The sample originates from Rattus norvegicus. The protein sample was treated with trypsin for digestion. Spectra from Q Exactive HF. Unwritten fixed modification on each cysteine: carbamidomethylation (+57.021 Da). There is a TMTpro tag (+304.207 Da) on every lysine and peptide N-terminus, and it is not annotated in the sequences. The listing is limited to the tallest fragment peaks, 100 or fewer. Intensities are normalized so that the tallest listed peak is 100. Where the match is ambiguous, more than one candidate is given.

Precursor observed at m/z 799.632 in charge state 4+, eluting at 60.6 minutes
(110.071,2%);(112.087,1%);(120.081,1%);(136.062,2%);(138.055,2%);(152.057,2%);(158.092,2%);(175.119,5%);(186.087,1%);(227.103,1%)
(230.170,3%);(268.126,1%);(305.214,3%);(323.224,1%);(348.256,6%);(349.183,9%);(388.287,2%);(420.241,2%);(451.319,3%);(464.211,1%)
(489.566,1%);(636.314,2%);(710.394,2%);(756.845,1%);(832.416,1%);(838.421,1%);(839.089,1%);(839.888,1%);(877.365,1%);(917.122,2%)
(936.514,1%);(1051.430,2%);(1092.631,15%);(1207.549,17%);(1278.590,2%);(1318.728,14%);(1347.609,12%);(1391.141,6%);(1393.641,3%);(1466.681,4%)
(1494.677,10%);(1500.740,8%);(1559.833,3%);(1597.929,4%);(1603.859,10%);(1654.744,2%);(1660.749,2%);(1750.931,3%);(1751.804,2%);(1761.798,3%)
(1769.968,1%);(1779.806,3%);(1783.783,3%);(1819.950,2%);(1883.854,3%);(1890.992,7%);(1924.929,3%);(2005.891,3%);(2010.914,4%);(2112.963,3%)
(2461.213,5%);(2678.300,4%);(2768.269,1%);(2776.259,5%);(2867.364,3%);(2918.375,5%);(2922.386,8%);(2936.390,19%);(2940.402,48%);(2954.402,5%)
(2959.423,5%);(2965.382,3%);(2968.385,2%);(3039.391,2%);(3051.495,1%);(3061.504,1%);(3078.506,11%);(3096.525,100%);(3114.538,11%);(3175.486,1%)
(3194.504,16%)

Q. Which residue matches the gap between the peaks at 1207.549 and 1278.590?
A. The distance between the peaks is 71.041, which fits the residue mass of alanine (A), 71.037.

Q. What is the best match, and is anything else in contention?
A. DSEGRNEDAS[+79.9663]FPSTPEPVKDSSR
Probability correct: 98%

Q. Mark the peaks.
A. 175.12: y1+, 349.18: y3+, 464.21: y4+, 1092.63: y7+, 1318.73: y9+, 710.39: y10++, 1603.86: y12+, 1750.93: y13+, 2776.26: y22+, 420.24: b1+, 636.31: b3+, 1207.55: b8+, 1278.59: b9+, 158.09: y1-NH3+, 1819.95: y14-H3PO4+, 1890.99: y15-H3PO4+, 2678.30: y22-H3PO4+, 832.42: b5-NH3+, 1347.61: b10-H3PO4+, 1494.68: b11-H3PO4+, 839.89: b13-H3PO4++, 1779.81: b14-H3PO4+, 2005.89: b16-H3PO4+, 112.09: imm R-NH3, 120.08: imm F, 305.21: tag ion

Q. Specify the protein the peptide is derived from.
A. Reticulon-4 (Rtn4, Q9JK11), residues 416 to 438.

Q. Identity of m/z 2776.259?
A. The ion at m/z 2776.259 is y22+, corresponding to the last 22 residues (SEGRNEDASFPSTPEPVKDSSR), charge 1+.